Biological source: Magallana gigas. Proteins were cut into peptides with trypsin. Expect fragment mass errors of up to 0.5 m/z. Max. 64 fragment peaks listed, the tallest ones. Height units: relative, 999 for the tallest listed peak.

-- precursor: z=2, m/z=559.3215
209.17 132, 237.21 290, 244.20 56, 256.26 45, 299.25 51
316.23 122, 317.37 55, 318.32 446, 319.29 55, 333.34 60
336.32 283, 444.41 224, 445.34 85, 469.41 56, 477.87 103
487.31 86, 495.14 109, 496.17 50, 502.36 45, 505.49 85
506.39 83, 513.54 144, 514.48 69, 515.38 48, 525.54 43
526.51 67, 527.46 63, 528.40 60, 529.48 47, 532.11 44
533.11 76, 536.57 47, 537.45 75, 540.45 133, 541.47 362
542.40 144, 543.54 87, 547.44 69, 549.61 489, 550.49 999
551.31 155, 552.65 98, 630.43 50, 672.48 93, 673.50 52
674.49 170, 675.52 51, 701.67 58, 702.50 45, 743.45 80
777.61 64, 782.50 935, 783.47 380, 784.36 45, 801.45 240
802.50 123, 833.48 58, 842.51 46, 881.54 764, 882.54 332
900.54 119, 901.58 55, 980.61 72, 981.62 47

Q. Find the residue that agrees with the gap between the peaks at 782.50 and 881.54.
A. The spacing comes out at 99.04. That corresponds to valine (V), residue mass 99.07.

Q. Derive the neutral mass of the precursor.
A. 1116.628 Da, where the mass equals 2 times (m/z − 1.00728).

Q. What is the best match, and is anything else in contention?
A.
1. HVVPGAIPEAK | 99%

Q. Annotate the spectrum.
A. 550.49 (parent-18^2), 782.50 (y8), 881.54 (y9), 318.32 (b3-18), 783.47 (y8 13C), 882.54 (y9 13C), 237.21 (b2), 336.32 (b3), 444.41 (y4), 674.49 (b7), 540.45 (y5-17), 209.17 (a2), 900.54 (b9), 445.34 (y4 13C), 980.61 (y10), 901.58 (b9 13C), 675.52 (b7 13C), 981.62 (y10 13C)

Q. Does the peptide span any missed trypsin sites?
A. No, none.